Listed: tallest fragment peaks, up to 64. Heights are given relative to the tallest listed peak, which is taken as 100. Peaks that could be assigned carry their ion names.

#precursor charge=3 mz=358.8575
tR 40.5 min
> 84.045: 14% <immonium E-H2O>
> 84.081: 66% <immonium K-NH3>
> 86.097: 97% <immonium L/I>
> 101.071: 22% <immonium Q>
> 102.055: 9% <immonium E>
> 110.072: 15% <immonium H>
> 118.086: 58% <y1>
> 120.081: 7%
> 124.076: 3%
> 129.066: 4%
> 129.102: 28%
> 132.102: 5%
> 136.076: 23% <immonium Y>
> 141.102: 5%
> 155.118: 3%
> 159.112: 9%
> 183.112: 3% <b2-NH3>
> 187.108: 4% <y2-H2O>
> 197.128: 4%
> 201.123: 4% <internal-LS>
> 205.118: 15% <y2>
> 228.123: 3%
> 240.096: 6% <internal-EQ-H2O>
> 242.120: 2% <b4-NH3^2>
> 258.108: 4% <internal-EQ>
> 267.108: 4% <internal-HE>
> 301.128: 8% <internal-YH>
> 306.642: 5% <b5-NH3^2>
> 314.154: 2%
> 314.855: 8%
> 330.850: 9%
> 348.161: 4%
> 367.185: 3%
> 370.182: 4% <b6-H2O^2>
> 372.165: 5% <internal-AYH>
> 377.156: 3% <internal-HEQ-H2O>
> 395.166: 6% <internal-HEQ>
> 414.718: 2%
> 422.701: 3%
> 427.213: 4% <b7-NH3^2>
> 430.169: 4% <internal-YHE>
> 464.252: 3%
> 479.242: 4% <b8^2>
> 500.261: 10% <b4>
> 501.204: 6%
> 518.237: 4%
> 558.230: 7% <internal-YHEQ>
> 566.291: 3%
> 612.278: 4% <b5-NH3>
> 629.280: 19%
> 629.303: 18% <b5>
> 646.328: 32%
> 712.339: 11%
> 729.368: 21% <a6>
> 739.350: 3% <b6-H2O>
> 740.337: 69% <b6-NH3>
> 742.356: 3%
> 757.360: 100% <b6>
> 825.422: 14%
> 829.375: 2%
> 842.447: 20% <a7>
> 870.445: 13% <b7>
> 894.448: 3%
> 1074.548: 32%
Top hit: KAYHEQLSV
Conf.: 99%
Modifications: none; Error: +0.1 ppm; Explained intensity: 74%; Cleavages seen: 5 of 8; Neutral mass: 1073.551 Da

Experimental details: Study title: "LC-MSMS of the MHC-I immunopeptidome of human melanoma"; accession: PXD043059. organism=Homo sapiens. Conditions of this sample: extract: MHC class I immunoprecipitated peptides. Enzyme: none (no digestion step). Spectrometer: orbitrap.